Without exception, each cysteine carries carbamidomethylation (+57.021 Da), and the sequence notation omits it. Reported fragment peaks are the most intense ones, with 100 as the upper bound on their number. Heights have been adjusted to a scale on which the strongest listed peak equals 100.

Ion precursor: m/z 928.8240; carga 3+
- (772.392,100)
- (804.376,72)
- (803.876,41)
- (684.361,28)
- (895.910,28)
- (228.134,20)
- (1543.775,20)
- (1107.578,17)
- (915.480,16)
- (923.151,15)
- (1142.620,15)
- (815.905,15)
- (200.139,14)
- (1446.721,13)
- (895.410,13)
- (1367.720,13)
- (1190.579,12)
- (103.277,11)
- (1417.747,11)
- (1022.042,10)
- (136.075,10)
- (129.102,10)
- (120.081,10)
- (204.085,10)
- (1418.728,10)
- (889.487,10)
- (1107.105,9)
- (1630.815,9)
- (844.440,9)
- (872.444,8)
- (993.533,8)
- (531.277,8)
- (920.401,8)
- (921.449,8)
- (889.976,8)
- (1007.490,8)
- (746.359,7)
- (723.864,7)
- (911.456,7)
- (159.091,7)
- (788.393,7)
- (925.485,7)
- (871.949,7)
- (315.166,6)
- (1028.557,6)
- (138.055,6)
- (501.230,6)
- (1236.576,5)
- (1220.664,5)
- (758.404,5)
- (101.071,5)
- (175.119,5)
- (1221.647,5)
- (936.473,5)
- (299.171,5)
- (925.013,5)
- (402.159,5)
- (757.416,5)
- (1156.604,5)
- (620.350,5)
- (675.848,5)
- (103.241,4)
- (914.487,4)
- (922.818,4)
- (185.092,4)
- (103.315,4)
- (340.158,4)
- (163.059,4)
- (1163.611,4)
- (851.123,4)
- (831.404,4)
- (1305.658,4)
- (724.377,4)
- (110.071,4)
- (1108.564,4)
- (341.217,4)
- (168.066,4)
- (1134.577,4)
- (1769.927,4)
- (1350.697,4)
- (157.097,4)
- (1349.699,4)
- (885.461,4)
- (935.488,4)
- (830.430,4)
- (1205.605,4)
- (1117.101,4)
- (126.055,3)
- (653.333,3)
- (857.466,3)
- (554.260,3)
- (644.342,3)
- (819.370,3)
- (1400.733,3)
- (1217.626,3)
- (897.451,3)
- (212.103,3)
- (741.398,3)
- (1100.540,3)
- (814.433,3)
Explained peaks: 175.12 -> y1 +R, 620.35 -> y5, 757.42 -> y6 +H, 844.44 -> y7 +S, 915.48 -> y8 +A, 1028.56 -> y9 +L, 1156.60 -> y10 +Q, 1367.72 -> y12 +PN, 684.36 -> y12^2+, 889.49 -> y16^2+, 925.01 -> y17^2+ +A, 993.53 -> y18^2+ +H, 1022.04 -> y19^2+ +G, 1107.11 -> y21^2+ +GL, 1142.62 -> y22^2+ +A, 1220.66 -> y24^2+ +GV, 402.16 -> b4, 501.23 -> b5 +V, 1007.49 -> b11, 1217.63 -> b13 +PI, 1417.75 -> b15 +SL, 935.49 -> b19^2+, 1305.66 -> b26^2+, 1349.70 -> y12-18, 1350.70 -> y12-17, 675.85 -> y12-17^2+, 554.26 -> b6-18, 1400.73 -> b15-17, 922.82 -> parent-18^3+, 923.15 -> parent-17^3+, 228.13 -> GVA internal, 299.17 -> GLQ internal, 341.22 -> VAGL internal, 101.07 -> Imm-Q, 110.07 -> Imm-H, 120.08 -> Imm-F
Peptide candidates: {"N[Deamidated]TQGVAGLGHAPISLPNQLASHFGLQR": 0.80, "NTQ[Deamidated]GVAGLGHAPISLPNQLASHFGLQR": 0.20}
Observed mass: 2783.450 Da

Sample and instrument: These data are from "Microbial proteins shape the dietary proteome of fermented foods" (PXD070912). The sample: material: tempeh; extract: SDS lysate, S-Trap tryptic peptides. Protein cleavage by trypsin. MS/MS on Orbitrap Exploris 480, fragmentation by HCD.